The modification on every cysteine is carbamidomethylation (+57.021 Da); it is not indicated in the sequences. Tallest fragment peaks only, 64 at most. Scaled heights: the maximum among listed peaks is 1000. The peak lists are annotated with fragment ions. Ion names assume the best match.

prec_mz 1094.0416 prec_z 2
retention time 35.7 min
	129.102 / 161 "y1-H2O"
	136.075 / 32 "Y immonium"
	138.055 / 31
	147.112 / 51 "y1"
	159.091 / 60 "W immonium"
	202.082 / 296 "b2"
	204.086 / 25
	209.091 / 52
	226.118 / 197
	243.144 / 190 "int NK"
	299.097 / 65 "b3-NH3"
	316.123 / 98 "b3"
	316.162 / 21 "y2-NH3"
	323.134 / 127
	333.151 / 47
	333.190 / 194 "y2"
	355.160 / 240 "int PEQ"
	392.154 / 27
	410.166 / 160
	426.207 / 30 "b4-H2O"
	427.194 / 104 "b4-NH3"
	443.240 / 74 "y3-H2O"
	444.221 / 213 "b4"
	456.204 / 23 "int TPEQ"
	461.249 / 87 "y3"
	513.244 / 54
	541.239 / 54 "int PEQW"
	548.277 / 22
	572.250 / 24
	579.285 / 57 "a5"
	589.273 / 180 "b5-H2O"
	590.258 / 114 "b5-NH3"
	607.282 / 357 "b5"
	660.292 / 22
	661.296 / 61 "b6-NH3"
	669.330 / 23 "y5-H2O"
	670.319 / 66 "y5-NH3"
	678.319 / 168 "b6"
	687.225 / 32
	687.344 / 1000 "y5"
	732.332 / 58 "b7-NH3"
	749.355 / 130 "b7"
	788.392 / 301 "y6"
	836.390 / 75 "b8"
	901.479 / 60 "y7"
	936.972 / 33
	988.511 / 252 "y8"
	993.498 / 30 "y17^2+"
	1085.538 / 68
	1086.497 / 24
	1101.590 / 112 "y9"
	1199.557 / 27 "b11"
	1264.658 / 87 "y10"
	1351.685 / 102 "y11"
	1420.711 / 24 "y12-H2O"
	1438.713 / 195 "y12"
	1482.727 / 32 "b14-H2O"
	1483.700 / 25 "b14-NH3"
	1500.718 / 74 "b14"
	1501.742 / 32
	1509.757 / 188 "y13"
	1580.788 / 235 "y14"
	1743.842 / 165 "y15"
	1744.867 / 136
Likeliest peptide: SNNKYAASSYLSLTPEQWK, 99%
Elemental formula: C98H147N25O32; Theoretical neutral mass: 2186.0644 Da; Error: +1.9 ppm; Explained intensity: 85%; Backbone bonds with an ion: 16 of 18; Precursor neutral mass: 2186.069 Da; Order taken from the database: S1-N2, P15-E16

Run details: Origin (species): Homo sapiens. Sample details: material: urine; clinical group: healthy; extract: protein fraction (ultrafiltration retentate, digested); fraction: fraction 6; method: LC-MS/MS, Q Exactive. Fragmentation technique: HCD.